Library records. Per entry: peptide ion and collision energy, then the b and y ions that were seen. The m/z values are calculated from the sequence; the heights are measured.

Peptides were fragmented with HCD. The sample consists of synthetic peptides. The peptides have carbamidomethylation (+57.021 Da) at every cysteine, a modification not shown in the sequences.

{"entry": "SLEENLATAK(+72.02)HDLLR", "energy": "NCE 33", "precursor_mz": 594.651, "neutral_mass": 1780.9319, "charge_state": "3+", "ions": [[175.12, 0.57, "y1+"], [201.12, 0.61, "b2+"], [288.20, 0.10, "y2+"], [327.19, 0.05, "y5++"], [330.17, 0.11, "b3+"], [401.29, 0.26, "y3+"], [427.25, 0.11, "y6++"], [462.77, 0.13, "y7++"], [513.29, 0.34, "y8++"], [516.31, 0.25, "y4+"], [548.81, 0.52, "y9++"], [605.35, 0.17, "y10++"], [653.37, 0.64, "y5+"], [662.37, 0.27, "y11++"], [686.34, 0.05, "b6+"], [726.89, 0.18, "y12++"], [791.42, 0.22, "y13++"], [853.49, 0.42, "y6+"], [924.53, 0.63, "y7+"], [1025.57, 1.00, "y8+"], [1096.61, 0.85, "y9+"], [1209.69, 0.13, "y10+"], [1323.74, 0.06, "y11+"]]}

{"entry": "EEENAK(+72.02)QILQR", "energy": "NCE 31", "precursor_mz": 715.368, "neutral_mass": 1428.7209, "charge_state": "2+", "ions": [[175.12, 1.00, "y1+"], [259.09, 0.12, "b2+"], [303.18, 0.32, "y2+"], [416.26, 0.27, "y3+"], [429.26, 0.07, "y6++"], [529.35, 0.11, "y4+"], [573.22, 0.02, "b5+"], [657.40, 0.18, "y5+"], [857.52, 0.21, "y6+"], [928.56, 0.09, "y7+"], [1042.60, 0.13, "y8+"], [1171.64, 0.02, "y9+"]]}

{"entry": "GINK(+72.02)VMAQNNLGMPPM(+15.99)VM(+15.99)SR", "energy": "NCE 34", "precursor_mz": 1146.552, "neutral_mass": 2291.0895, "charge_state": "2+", "ions": [[175.12, 0.49, "y1+"], [285.16, 0.32, "b3+"], [485.27, 0.32, "b4+"], [508.25, 0.28, "y4+"], [584.34, 1.00, "b5+"], [656.84, 0.55, "b12++"], [1142.56, 0.54, "b10+"], [1255.65, 0.27, "b11+"], [1312.67, 0.94, "b12+"], [1443.71, 0.49, "b13+"]]}

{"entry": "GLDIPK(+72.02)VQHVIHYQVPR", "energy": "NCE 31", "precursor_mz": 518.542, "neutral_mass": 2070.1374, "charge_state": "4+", "ions": [[171.11, 0.30, "b2+"], [175.12, 0.15, "y1+"], [186.12, 0.01, "y3++"], [272.17, 0.06, "y2+"], [286.14, 0.37, "b3+"], [331.68, 0.15, "y5++"], [387.22, 0.01, "b10+++"], [400.21, 0.12, "y6++"], [456.76, 0.07, "y7++"], [459.26, 0.01, "y11+++"], [499.30, 0.09, "y4+"], [506.29, 0.10, "y8++"], [525.96, 0.02, "y12+++"], [558.31, 1.00, "y13+++"], [574.82, 0.05, "y9++"], [634.35, 0.02, "y15+++"], [638.85, 0.03, "y10++"], [662.36, 0.19, "y5+"], [672.05, 0.02, "y16+++"], [688.38, 0.14, "y11++"], [788.44, 0.11, "y12++"], [799.42, 0.07, "y6+"], [836.97, 0.35, "y13++"], [912.51, 0.05, "y7+"], [1011.57, 0.01, "y8+"], [1148.63, 0.02, "y9+"], [1276.69, 0.02, "y10+"]]}

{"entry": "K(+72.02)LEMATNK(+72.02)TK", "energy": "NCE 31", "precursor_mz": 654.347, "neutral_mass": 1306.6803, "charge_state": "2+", "ions": [[147.11, 0.21, "y1+"], [248.16, 0.14, "y2+"], [314.21, 0.62, "b2+"], [323.17, 0.01, "b5++"], [367.71, 0.01, "y6++"], [443.25, 0.40, "b3+"], [448.28, 0.07, "y3+"], [562.32, 0.13, "y4+"], [574.29, 0.02, "b4+"], [663.37, 0.27, "y5+"], [734.40, 0.37, "y6+"], [865.44, 0.40, "y7+"], [994.49, 1.00, "y8+"], [1107.57, 0.22, "y9+"]]}

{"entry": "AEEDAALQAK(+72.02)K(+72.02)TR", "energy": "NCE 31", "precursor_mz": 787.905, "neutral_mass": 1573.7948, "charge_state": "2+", "ions": [[175.12, 0.32, "y1+"], [201.09, 0.71, "b2+"], [276.17, 0.29, "y2+"], [330.13, 0.16, "b3+"], [438.25, 0.04, "y6++"], [445.16, 0.23, "b4+"], [476.28, 0.32, "y3+"], [494.79, 0.03, "y7++"], [516.19, 0.27, "b5+"], [565.83, 0.02, "y9++"], [587.23, 0.30, "b6+"], [623.34, 0.01, "y10++"], [676.40, 0.43, "y4+"], [687.86, 0.01, "y11++"], [700.31, 0.13, "b7+"], [700.85, 0.01, "b12++"], [747.44, 0.65, "y5+"], [752.39, 0.01, "y12++"], [828.37, 0.02, "b8+"], [875.49, 1.00, "y6+"], [899.41, 0.03, "b9+"], [988.58, 0.90, "y7+"], [1059.62, 0.71, "y8+"], [1099.53, 0.04, "b10+"], [1130.65, 0.21, "y9+"], [1245.68, 0.24, "y10+"], [1374.72, 0.11, "y11+"]]}

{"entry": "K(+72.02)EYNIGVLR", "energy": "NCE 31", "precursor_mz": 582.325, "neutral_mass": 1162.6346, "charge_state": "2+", "ions": [[175.12, 0.30, "y1+"], [288.20, 0.12, "y2+"], [330.17, 0.39, "b2+"], [387.27, 0.08, "y3+"], [444.29, 0.51, "y4+"], [493.23, 0.12, "b3+"], [557.38, 0.17, "y5+"], [607.27, 0.08, "b4+"], [671.42, 0.38, "y6+"], [720.36, 0.07, "b5+"], [777.38, 0.01, "b6+"], [834.48, 1.00, "y7+"], [963.53, 0.36, "y8+"]]}

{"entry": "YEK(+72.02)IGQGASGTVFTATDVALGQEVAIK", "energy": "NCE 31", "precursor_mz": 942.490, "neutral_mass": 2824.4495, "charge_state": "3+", "ions": [[147.11, 0.67, "y1+"], [260.20, 0.15, "y2+"], [293.11, 0.17, "b2+"], [331.23, 0.41, "y3+"], [332.17, 0.04, "b5++"], [424.71, 0.02, "b7++"], [430.30, 0.16, "y4+"], [493.23, 0.95, "b3+"], [503.75, 0.04, "b9++"], [559.34, 0.13, "y5+"], [606.31, 0.44, "b4+"], [632.31, 0.11, "b12++"], [687.40, 0.16, "y6+"], [705.85, 0.07, "b13++"], [744.43, 1.00, "y7+"], [791.39, 0.13, "b6+"], [791.89, 0.02, "b15++"], [831.46, 0.10, "y16++"], [842.41, 0.09, "b16++"], [857.51, 0.48, "y8+"], [919.45, 0.20, "b8+"], [928.55, 0.41, "y9+"], [949.46, 0.02, "b18++"], [984.98, 0.03, "b19++"], [1006.48, 0.07, "b9+"], [1027.61, 0.17, "y10+"], [1041.52, 0.03, "b20++"], [1063.51, 0.07, "b10+"], [1110.58, 0.06, "y23++"], [1134.06, 0.02, "b22++"], [1142.64, 0.09, "y11+"], [1164.55, 0.03, "b11+"], [1243.69, 0.35, "y12+"], [1248.12, 0.02, "b24++"], [1263.62, 0.13, "b12+"], [1314.73, 0.07, "y13+"], [1410.69, 0.01, "b13+"], [1415.77, 0.16, "y14+"], [1562.84, 0.06, "y15+"], [1661.91, 0.01, "y16+"], [1683.82, 0.02, "b16+"], [1762.96, 0.02, "y17+"]]}

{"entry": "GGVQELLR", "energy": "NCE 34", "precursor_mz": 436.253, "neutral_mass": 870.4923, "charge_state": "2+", "ions": [[115.05, 0.56, "b2+"], [175.12, 1.00, "y1+"], [214.12, 0.13, "b3+"], [288.20, 0.07, "y2+"], [342.18, 0.07, "b4+"], [530.33, 0.71, "y4+"], [658.39, 0.48, "y5+"], [757.46, 0.42, "y6+"]]}